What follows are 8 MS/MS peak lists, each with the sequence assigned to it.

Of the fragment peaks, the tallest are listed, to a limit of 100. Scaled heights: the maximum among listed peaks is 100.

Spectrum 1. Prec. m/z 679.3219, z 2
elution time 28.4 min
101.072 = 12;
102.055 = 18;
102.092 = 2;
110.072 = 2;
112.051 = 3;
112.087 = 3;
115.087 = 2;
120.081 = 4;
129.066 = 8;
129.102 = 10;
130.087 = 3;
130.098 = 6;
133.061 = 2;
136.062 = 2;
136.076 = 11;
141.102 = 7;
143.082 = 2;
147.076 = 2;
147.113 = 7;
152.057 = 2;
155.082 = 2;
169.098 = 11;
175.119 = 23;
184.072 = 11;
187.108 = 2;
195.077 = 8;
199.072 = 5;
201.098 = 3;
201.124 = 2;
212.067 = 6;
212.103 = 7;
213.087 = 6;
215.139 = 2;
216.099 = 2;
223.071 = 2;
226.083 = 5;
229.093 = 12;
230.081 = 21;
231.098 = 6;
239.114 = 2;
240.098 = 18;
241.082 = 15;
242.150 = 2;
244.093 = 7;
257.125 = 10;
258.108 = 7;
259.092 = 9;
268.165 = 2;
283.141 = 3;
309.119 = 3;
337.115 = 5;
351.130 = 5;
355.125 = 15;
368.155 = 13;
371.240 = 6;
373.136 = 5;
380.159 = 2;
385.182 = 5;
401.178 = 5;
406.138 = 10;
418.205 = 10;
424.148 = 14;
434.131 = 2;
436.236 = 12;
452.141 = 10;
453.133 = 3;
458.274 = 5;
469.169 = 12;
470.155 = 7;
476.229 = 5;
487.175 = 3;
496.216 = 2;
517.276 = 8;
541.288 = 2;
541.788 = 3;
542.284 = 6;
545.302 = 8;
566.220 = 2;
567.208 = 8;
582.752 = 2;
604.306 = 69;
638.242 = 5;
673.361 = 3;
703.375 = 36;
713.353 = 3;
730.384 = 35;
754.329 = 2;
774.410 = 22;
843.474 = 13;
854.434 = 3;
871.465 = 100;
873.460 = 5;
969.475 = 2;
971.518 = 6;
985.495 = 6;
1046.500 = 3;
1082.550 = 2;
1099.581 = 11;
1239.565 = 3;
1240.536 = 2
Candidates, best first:
- EENNPAVSVNER, high, 99%
Elemental formula: C54H88N18O23 | Theoretical neutral mass: 1356.6270 Da | Measured neutral mass: 1356.629 Da | Order not fixed by the main ion series: N10-E11
Assignments: 102.06 a1; 112.09 immonium R-NH3; 141.10 int. PA-CO; 169.10 int. PA; 175.12 y1; 187.11 int. VS; 201.10 int. NN-CO; 212.10 int. NP; 216.10 int. EN-CO; 226.08 int. EN-H2O; 229.09 int. NN; 231.10 a2; 241.08 b2-H2O; 244.09 int. EN; 259.09 b2; 268.17 int. PAV; 283.14 int. NPA; 355.13 b3-H2O; 373.14 b3; 401.18 y3-NH3; 418.21 y3; 436.24 y8 2+; 469.17 b4-H2O; 470.16 b4-NH3; 487.18 b4; 517.28 y4; 566.22 b5-H2O; 567.21 b5-NH3; 604.31 y5; 638.24 b6-NH3; 703.38 y6; 774.41 y7; 854.43 y8-NH3; 871.47 y8

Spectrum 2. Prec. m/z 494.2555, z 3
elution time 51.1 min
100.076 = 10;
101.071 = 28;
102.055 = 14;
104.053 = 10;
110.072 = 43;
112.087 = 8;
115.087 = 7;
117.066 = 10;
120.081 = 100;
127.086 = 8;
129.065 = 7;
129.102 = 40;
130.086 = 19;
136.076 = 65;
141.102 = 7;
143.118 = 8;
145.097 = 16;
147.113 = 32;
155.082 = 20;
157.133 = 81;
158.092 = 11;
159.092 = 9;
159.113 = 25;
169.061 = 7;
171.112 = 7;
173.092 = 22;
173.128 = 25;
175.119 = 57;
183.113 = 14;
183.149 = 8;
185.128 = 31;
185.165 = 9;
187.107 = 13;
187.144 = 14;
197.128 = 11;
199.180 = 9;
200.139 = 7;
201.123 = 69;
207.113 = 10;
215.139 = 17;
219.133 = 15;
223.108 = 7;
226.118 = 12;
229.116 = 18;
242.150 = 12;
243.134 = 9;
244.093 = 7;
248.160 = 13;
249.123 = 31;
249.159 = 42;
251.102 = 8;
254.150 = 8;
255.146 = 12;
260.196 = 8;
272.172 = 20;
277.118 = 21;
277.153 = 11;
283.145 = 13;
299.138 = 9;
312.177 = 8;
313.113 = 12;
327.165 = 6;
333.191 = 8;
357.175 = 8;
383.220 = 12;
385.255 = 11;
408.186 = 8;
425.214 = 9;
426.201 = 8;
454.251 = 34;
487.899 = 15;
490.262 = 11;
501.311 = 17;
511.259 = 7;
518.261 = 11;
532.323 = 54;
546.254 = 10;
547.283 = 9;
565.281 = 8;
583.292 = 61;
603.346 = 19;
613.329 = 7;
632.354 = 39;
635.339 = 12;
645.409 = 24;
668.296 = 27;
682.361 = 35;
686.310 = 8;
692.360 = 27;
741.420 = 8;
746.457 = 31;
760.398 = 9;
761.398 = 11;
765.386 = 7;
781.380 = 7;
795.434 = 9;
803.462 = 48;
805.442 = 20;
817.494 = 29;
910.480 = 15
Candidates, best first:
- QGGSLQDLVEAAHR, high, 99%
Elemental formula: C61H101N21O22 | Theoretical neutral mass: 1479.7430 Da | Measured neutral mass: 1479.745 Da | Order not fixed by the main ion series: Q1-Q6
Assignments: 101.07 a1; 102.06 immonium E; 110.07 immonium H; 112.09 immonium R-NH3; 158.09 a2; 169.06 b2-NH3; 175.12 y1; 283.15 y5-H2O 2+; 312.18 y2; 313.11 b4-NH3; 357.18 int. LQD; 425.21 b5-H2O; 426.20 b5-NH3; 454.25 y4; 511.26 y9-NH3 2+; 565.28 y5-H2O; 583.29 y5; 668.30 b7-H2O; 682.36 y6; 686.31 b7; 781.38 b8-H2O; 910.48 y8

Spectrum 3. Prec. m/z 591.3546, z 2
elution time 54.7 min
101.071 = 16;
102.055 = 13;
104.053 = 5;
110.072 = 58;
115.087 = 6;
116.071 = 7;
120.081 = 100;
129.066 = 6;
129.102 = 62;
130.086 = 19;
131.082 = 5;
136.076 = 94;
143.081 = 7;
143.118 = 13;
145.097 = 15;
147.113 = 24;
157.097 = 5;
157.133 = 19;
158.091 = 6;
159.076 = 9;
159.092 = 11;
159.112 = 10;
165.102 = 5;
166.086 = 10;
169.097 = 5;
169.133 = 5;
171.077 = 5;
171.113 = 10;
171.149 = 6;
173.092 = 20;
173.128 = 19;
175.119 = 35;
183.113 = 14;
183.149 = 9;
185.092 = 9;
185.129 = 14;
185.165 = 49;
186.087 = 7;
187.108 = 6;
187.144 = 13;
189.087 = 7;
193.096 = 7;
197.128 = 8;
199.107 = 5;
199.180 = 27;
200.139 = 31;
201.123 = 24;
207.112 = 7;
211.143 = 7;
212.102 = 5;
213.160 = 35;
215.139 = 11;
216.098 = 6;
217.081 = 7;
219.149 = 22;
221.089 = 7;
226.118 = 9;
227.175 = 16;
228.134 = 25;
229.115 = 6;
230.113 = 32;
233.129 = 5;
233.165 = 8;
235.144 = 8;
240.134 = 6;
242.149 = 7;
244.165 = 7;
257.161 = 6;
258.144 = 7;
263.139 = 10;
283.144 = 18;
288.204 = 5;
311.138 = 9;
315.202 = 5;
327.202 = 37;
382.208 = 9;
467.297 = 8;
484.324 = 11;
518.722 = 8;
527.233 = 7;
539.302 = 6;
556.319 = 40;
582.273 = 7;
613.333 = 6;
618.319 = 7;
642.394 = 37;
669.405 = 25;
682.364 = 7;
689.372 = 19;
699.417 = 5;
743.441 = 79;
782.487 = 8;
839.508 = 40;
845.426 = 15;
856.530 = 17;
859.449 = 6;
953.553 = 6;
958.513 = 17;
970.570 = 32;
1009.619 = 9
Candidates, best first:
- TAGLGILPAGGVR, high, 99%
Elemental formula: C52H92N16O15 | Theoretical neutral mass: 1180.6928 Da | Measured neutral mass: 1180.695 Da | Order not fixed by the main ion series: T1-A2, P8-V12
Assignments: 145.10 a2; 158.09 y1-NH3; 173.09 b2; 175.12 y1; 212.10 b3-H2O; 230.11 b3; 257.16 y2-NH3; 382.21 b5-H2O; 556.32 y6; 669.41 y7; 782.49 y8; 839.51 y9; 1009.62 y11

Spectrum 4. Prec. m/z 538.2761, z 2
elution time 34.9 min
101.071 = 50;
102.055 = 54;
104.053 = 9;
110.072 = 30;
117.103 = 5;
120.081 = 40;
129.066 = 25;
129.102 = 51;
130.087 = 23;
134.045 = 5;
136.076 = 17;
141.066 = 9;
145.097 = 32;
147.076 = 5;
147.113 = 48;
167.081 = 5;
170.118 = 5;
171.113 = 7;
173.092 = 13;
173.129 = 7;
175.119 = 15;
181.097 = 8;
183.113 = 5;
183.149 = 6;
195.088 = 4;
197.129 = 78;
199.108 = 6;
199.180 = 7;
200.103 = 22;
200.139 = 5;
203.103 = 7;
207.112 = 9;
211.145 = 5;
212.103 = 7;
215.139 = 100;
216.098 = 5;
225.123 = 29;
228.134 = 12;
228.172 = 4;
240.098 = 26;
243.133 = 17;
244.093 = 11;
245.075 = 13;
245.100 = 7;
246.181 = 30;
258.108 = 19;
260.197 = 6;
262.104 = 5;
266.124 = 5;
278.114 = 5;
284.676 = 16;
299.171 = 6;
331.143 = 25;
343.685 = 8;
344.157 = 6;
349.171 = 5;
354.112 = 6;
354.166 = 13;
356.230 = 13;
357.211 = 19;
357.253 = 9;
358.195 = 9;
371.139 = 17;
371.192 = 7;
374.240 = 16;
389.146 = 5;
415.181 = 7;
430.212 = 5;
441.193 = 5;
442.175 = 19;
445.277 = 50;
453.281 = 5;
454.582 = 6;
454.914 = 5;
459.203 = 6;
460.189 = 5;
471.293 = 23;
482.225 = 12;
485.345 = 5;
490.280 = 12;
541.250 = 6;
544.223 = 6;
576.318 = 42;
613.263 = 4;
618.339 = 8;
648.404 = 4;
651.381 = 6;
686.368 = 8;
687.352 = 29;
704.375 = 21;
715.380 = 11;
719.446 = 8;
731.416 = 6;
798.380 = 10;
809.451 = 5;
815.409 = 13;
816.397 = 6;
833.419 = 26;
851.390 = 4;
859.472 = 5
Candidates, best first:
- ELEQMAQVK, high, 99%
Elemental formula: C45H78N12O16S | Theoretical neutral mass: 1074.5379 Da | Measured neutral mass: 1074.538 Da | Order not fixed by the main ion series: E1-L2
Assignments: 101.07 immonium Q; 102.06 a1; 104.05 immonium M; 129.10 y1-H2O; 130.09 y1-NH3; 147.11 y1; 215.14 a2; 225.12 b2-H2O; 228.17 y2-H2O; 243.13 b2; 246.18 y2; 299.17 int. AQV; 331.14 int. QMA; 354.17 b3-H2O; 356.23 y3-H2O; 357.21 y3-NH3; 371.14 int. EQM-H2O; 371.19 int. LEQ; 374.24 y3; 389.15 int. EQM; 430.21 int. MAQV; 445.28 y4; 459.20 int. QMAQ; 460.19 int. EQMA; 482.23 b4-H2O; 576.32 y5; 613.26 b5-H2O; 687.35 y6-NH3; 704.38 y6; 815.41 y7-H2O; 816.40 y7-NH3; 833.42 y7

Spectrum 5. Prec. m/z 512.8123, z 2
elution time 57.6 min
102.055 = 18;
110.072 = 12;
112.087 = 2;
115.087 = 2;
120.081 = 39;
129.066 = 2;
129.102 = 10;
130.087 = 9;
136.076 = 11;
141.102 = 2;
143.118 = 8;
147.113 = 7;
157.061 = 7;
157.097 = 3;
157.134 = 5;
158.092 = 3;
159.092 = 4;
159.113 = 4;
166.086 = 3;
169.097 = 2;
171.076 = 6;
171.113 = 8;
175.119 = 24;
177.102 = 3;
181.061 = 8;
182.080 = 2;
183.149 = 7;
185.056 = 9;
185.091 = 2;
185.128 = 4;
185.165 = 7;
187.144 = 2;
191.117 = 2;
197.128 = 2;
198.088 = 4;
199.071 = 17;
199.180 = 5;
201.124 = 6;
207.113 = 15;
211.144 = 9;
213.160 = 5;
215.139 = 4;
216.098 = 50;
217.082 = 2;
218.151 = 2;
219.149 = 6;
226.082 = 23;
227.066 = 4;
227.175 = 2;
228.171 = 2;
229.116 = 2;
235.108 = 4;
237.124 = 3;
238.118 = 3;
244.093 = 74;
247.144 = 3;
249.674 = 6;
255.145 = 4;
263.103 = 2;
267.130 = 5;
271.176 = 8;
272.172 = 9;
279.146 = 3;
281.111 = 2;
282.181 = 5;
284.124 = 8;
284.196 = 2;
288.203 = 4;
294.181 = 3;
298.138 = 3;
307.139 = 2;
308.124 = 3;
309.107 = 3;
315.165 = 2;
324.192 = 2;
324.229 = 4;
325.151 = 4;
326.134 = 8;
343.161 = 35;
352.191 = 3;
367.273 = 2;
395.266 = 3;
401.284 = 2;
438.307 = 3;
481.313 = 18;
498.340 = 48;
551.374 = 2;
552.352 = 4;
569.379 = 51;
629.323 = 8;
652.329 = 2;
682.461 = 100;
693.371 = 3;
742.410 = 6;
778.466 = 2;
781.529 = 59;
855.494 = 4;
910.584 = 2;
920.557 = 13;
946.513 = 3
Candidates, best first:
- NEVLAPLLR, high, 99%
Elemental formula: C46H81N13O13 | Theoretical neutral mass: 1023.6077 Da | Measured neutral mass: 1023.610 Da | Order not fixed by the main ion series: N1-E2
Assignments: 102.06 immonium E; 112.09 immonium R-NH3; 141.10 int. AP-CO; 157.13 int. LA-CO; 158.09 y1-NH3; 169.10 int. AP; 175.12 y1; 183.15 int. PL-CO; 185.13 int. LA; 185.17 int. VL-CO; 199.18 int. LL-CO; 201.12 int. EV-CO; 211.14 int. PL; 213.16 int. VL; 216.10 a2; 226.08 b2-H2O; 227.07 b2-NH3; 227.18 int. LL; 229.12 int. EV; 244.09 b2; 249.67 y4 2+; 271.18 y2-NH3; 282.18 int. LAP; 284.20 int. VLA; 288.20 y2; 315.17 a3; 324.23 int. PLL; 325.15 b3-H2O; 326.13 b3-NH3; 343.16 b3; 395.27 int. LAPL; 401.28 y3; 481.31 y4-NH3; 498.34 y4; 552.35 y5-NH3; 569.38 y5; 682.46 y6; 781.53 y7

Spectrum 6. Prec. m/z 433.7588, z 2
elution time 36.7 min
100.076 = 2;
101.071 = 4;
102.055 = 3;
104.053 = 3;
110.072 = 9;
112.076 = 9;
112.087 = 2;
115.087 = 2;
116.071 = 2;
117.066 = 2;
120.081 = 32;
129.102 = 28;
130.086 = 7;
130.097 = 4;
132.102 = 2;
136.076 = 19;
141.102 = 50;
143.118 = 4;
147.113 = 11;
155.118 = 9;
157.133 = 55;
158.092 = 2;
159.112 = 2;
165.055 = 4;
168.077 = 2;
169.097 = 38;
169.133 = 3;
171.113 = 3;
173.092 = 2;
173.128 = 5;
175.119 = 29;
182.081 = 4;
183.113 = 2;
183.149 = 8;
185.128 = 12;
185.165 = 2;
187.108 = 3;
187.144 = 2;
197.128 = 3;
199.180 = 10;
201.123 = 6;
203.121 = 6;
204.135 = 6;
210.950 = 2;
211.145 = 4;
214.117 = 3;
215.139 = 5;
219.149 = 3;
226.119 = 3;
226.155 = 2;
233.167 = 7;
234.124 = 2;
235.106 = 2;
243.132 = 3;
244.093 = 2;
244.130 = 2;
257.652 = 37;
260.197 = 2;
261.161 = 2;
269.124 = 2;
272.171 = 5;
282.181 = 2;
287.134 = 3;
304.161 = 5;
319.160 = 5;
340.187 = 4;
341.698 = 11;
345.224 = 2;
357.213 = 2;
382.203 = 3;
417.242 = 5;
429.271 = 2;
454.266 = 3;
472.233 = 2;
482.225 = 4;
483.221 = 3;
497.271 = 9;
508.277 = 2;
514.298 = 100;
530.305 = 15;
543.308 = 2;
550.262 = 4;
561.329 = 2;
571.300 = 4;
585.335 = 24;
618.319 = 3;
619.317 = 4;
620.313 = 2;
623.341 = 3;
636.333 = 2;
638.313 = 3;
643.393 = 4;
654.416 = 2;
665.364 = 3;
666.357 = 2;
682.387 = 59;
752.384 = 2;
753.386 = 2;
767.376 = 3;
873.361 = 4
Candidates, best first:
- ALPAPIER, high, 99%
Elemental formula: C39H67N11O11 | Theoretical neutral mass: 865.5022 Da | Measured neutral mass: 865.503 Da | Order not fixed by the main ion series: A1-L2
Assignments: 102.06 immonium E; 112.09 immonium R-NH3; 141.10 int. PA-CO; 157.13 a2; 158.09 y1-NH3; 169.10 int. PA; 175.12 y1; 183.15 int. LP-CO; 185.13 b2; 211.15 int. LP; 215.14 int. IE-CO; 243.13 int. IE; 257.65 y4 2+; 282.18 b3; 287.13 y2-NH3; 304.16 y2; 340.19 int. PIE; 341.70 y6 2+; 417.24 y3; 497.27 y4-NH3; 508.28 int. PAPIE; 514.30 y4; 585.34 y5; 665.36 y6-NH3; 682.39 y6

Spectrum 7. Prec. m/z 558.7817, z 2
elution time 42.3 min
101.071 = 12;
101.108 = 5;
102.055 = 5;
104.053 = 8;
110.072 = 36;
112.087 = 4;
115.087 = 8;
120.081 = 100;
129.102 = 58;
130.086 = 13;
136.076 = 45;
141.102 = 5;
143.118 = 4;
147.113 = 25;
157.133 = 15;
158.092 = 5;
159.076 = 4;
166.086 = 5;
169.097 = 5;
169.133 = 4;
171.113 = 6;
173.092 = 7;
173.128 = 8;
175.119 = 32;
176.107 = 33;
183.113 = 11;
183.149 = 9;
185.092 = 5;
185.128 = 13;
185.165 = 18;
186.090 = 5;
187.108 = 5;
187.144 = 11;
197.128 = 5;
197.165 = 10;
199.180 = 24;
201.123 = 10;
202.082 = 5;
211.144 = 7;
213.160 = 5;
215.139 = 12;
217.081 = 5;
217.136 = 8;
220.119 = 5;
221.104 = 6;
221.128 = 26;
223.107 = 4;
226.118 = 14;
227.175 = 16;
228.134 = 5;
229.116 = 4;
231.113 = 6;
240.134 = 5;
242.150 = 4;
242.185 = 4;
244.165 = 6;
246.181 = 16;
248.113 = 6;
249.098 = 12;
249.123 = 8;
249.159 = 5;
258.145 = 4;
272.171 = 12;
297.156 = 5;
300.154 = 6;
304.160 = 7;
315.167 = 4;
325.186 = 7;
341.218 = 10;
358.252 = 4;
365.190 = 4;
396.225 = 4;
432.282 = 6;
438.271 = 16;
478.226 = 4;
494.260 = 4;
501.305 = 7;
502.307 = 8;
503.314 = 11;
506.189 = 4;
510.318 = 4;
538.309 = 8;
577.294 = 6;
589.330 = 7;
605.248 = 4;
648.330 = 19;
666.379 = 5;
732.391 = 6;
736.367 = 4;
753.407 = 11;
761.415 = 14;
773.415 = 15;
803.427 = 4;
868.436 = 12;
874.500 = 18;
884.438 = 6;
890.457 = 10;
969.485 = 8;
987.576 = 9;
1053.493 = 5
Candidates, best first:
- FTDSYASVVK, high, 99%
Elemental formula: C51H77N11O17 | Theoretical neutral mass: 1115.5499 Da | Measured neutral mass: 1115.549 Da | Order not fixed by the main ion series: S7-V8
Assignments: 101.11 immonium K; 120.08 immonium F; 129.10 y1-H2O; 130.09 y1-NH3; 136.08 immonium Y; 147.11 y1; 221.13 a2; 231.11 b2-H2O; 240.13 int. ASV-H2O; 246.18 y2; 249.12 b2; 258.15 int. ASV; 432.28 y4; 503.31 y5; 666.38 y6; 753.41 y7; 868.44 y8; 969.49 y9

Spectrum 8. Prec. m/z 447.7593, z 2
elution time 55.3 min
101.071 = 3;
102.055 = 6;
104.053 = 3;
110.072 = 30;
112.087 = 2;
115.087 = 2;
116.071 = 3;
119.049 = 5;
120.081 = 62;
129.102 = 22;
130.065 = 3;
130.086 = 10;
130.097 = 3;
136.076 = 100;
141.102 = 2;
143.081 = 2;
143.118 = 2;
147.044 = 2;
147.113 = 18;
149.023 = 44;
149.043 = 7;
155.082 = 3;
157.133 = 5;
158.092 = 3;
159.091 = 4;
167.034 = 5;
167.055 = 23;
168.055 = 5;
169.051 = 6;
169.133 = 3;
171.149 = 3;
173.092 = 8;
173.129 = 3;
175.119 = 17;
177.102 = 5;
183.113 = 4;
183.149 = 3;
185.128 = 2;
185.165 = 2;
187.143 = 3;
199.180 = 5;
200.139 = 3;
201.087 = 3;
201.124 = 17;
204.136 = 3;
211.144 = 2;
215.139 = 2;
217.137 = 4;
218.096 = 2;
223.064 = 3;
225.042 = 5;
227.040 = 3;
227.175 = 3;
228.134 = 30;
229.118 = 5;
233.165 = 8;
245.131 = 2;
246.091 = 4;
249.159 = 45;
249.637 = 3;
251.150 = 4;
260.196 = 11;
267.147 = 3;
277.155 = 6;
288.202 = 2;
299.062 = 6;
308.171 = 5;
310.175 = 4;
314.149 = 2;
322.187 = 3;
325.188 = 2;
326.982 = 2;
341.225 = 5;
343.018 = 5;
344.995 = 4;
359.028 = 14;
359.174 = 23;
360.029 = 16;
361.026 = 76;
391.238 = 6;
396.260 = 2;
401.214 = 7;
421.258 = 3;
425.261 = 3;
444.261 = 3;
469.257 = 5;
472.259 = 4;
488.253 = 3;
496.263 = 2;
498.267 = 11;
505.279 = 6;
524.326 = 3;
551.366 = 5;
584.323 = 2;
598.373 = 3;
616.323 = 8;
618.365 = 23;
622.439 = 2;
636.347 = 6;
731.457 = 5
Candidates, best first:
- YILNMIK, high, 99%
Elemental formula: C42H71N9O10S | Theoretical neutral mass: 893.5045 Da | Measured neutral mass: 893.504 Da | Order not fixed by the main ion series: Y1-I2
Assignments: 104.05 immonium M; 129.10 y1-H2O; 130.09 y1-NH3; 136.08 immonium Y; 147.11 y1; 249.16 a2; 260.20 y2; 277.16 b2; 359.17 int. LNM; 391.24 y3; 472.26 int. ILNM; 488.25 y4-NH3; 505.28 y4; 618.37 y5

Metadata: The sample is from Drosophila melanogaster. The proteins had been digested by trypsin. Precursors were fragmented using HCD; instrument: Q Exactive.